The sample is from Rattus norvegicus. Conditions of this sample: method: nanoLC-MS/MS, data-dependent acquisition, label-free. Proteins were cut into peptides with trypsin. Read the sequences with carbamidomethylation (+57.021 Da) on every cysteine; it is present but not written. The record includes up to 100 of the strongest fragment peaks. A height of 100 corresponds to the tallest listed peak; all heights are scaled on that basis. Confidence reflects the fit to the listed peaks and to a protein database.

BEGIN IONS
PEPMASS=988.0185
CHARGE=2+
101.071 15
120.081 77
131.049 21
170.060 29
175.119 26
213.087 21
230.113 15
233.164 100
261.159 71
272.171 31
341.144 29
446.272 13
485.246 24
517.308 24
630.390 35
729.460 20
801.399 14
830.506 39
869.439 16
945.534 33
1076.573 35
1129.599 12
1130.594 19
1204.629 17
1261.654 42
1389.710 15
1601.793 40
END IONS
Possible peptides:
  FILPDQGQMDTVIAALSR, high, 99%
Modifications: none
Monoisotopic mass: 1974.0244 Da
Error: -1.0 ppm
Intensity explained: 80%
Bond coverage: 13 of 17
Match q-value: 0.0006
Species: Rattus norvegicus
Precursor neutral mass: 1974.022 Da
Peptide ends: one end was not made by the enzyme
Annotated peaks: 175.119 is y1, 446.272 is y4, 517.308 is y5, 630.390 is y6, 729.460 is y7, 830.506 is y8, 945.534 is y9, 1076.573 is y10, 1204.629 is y11, 1261.654 is y12, 1389.710 is y13, 1601.793 is y15, 801.399 is y15^2, 261.159 is b2, 233.164 is a2, 213.087 is PD internal, 341.144 is PDQ internal, 101.071 is Imm-Q, 120.081 is Imm-F